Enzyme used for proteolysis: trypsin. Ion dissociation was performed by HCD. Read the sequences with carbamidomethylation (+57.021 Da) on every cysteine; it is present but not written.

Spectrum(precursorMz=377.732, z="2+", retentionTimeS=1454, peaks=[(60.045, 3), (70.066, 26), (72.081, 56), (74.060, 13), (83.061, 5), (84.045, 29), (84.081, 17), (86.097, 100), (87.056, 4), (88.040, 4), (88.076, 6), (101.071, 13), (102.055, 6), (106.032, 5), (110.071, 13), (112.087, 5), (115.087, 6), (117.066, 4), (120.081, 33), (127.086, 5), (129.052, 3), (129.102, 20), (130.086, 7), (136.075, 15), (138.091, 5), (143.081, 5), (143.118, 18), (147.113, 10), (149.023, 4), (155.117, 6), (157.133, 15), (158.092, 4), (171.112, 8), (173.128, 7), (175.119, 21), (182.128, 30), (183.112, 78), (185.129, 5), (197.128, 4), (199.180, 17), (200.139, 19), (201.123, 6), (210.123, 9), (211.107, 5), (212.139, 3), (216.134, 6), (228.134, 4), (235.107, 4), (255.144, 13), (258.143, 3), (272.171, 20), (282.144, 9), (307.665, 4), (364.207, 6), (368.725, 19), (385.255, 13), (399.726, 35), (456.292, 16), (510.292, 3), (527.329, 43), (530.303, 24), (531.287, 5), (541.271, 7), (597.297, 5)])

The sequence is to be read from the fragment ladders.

With m/z 377.732 and charge 2+, the precursor has a neutral mass of 753.449 Da.

The y series is read from the C-terminus and starts from water plus a proton (19.018):
y1 175.119: +156.101 = R
y2 272.171: +97.052 = P
y3 385.255: +113.084 = L/I
y4 456.292: +71.037 = A
y5 527.329: +71.037 = A
MH+ - last y ion: 227.13 = possibly A + R, or L/I + N, or Q + V (order not shown)

Sequence with mass gaps: [227.13 Da]AALPR. Mass does not tell L from I, so L stands for either.

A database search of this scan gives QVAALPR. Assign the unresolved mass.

QV weighs 227.127, for the gap of 227.13.
Peptide mass: 753.450 Da (calculated).

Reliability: 99%
Peak annotations:
y1: 175.119
y2: 272.171
y3: 385.255
y4: 456.292
y5: 527.329
b2: 228.134
y1-NH3: 158.092
y2-NH3: 255.144
b2-H2O: 210.123
b2-NH3: 211.107
b3-NH3: 282.144
a1: 101.071
a2: 200.139
prec-H2O++: 368.725
internal AA-CO: 115.087
internal AA: 143.081
internal VA-CO: 143.118
internal AL-CO: 157.133
internal VA: 171.112
internal AL: 185.129
P immonium: 70.066
V immonium: 72.081
Q-NH3 immonium: 84.045
L/I immonium: 86.097
R-NH3 immonium: 112.087